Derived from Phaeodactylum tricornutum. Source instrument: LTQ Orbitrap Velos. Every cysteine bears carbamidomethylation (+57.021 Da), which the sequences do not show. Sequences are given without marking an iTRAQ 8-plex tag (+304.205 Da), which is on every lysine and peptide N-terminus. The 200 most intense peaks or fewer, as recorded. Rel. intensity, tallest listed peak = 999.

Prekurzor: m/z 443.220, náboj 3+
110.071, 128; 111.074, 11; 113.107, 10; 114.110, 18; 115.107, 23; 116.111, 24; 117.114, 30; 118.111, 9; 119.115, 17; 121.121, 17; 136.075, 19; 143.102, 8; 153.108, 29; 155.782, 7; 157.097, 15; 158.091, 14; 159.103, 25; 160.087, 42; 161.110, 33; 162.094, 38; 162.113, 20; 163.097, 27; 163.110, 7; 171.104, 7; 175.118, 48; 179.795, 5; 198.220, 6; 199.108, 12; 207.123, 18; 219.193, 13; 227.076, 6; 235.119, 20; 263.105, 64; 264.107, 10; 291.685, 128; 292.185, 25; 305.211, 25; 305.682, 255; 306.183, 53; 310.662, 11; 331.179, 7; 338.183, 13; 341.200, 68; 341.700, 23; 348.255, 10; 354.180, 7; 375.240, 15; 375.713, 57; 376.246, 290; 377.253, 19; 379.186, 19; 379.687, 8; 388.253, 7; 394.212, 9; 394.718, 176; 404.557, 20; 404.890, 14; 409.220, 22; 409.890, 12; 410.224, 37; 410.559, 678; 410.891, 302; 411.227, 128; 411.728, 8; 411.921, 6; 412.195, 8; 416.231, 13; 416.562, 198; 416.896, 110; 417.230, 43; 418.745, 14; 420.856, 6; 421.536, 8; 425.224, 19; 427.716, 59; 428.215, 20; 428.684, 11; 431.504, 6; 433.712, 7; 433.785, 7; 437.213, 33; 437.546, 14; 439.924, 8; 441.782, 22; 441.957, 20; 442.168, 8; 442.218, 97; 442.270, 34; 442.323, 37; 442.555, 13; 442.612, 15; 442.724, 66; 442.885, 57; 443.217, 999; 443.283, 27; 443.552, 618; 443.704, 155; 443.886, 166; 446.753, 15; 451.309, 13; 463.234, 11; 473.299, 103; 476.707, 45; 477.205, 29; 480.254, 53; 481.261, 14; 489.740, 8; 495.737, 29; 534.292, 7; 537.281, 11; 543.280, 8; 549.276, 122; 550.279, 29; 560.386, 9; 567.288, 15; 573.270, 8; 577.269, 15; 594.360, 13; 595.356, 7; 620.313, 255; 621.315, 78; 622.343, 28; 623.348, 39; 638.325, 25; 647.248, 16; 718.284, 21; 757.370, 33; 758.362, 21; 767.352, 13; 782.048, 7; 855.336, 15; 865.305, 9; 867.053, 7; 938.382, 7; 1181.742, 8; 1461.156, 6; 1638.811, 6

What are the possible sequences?
1. APHAS[Phospho]AAYR: confident, 99%

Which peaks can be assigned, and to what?
175.118 y1 | 338.183 y2 | 409.220 y3 | 480.254 y4 | 647.248 y5 | 718.284 y6 | 855.336 y7 | 476.707 y8^2 | 376.246 b1 | 473.299 b2 | 305.682 b3^2 | 341.200 b4^2 | 495.737 b7^2 | 577.269 b8^2 | 158.091 y1-NH3 | 463.234 y4-NH3 | 549.276 y5-H3PO4 | 620.313 y6-H3PO4 | 310.662 y6-H3PO4^2 | 757.370 y7-H3PO4 | 379.186 y7-H3PO4^2 | 427.716 y8-H3PO4^2 | 375.713 b5-H3PO4^2 | 446.753 b7-H3PO4^2 | 348.255 a1 | 410.559 prec-H3PO4^3 | 437.213 prec-H2O^3 | 443.217 prec^3 | 207.123 internal PH-CO | 235.119 internal PH | 110.071 imm(H) | 136.075 imm(Y) | 305.211 intact tag | 113.107 reporter ion | 114.110 reporter ion | 115.107 reporter ion | 116.111 reporter ion | 117.114 reporter ion | 118.111 reporter ion | 119.115 reporter ion | 121.121 reporter ion | 111.074 imm(H)+i | 306.183 b3^2+i | 341.700 b4^2+i | 377.253 b1+i | 379.687 y7-H3PO4^2+i | 410.891 prec-H3PO4^3+i | 411.227 prec-H3PO4^3+2i | 428.215 y8-H3PO4^2+i | 437.546 prec-H2O^3+i | 443.552 prec^3+i | 443.886 prec^3+2i | 477.205 y8^2+i | 481.261 y4+i | 550.279 y5-H3PO4+i | 621.315 y6-H3PO4+i | 758.362 y7-H3PO4+i

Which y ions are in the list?
y1, y2, y3, y4, y5, y6, y7 and y8.

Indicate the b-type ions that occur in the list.
b1, b2, b3, b4, b7 and b8.

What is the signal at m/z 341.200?
The ion b4^2 gives the peak at m/z 341.200; it corresponds to the first 4 residues (APHA), charge 2+.